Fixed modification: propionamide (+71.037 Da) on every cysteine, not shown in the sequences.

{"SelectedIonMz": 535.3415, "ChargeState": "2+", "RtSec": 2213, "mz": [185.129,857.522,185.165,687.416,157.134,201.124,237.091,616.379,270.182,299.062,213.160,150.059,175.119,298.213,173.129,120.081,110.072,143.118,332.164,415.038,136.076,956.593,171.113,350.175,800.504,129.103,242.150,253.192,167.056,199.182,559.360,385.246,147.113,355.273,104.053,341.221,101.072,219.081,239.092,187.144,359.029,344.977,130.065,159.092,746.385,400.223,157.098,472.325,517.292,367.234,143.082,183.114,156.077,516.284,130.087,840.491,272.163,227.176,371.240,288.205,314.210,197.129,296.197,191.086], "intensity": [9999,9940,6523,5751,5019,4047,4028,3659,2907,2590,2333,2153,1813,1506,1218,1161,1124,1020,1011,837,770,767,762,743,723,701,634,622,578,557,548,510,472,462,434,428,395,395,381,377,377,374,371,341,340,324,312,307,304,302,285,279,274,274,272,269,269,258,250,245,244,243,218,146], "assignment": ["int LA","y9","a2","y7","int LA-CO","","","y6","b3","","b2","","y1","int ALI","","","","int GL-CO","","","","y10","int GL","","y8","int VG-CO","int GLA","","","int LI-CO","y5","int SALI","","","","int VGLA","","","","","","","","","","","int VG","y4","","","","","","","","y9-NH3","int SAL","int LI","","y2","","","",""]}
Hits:
* LVGLAGSALIR	99%
PTMs: none | Mass error: +2.7 ppm | Intensity explained: 67% | Cleavages seen: 9 of 10 | Precursor neutral mass: 1068.668 Da | Stretches of unproven order: A8-L9

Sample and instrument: Proteolysis: trypsin. The data come from Q Exactive.